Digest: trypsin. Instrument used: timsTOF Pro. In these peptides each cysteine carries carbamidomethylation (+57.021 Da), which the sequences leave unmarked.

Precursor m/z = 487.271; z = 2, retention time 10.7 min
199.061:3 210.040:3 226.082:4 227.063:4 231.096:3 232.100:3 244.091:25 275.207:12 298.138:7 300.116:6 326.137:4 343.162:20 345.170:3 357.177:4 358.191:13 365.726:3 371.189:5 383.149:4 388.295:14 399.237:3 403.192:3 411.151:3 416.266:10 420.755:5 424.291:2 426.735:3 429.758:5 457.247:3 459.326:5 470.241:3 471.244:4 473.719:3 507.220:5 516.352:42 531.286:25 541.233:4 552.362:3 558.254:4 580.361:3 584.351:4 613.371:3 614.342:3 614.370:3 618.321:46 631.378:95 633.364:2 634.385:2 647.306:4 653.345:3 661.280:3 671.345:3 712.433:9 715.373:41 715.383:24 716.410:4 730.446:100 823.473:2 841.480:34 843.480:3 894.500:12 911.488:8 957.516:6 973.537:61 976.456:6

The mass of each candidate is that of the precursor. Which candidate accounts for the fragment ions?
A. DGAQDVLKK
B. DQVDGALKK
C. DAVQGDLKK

DQVDGALKK, listed as B.

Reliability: almost certain, 99%
Ion assignments:
275.21: y2 +KK
388.30: y3 +L
459.33: y4 +A
516.35: y5 +G
631.38: y6 +D
730.45: y7 +V
365.73: y7^2
429.76: y8^2 +Q
244.09: b2 +DQ
343.16: b3 +V
613.37: y6-18
614.34: y6-17
712.43: y7-18
841.48: y8-17
420.76: y8-18^2
226.08: b2-18
227.06: b2-17
326.14: b3-17
973.54: parent
357.18: int. DGAL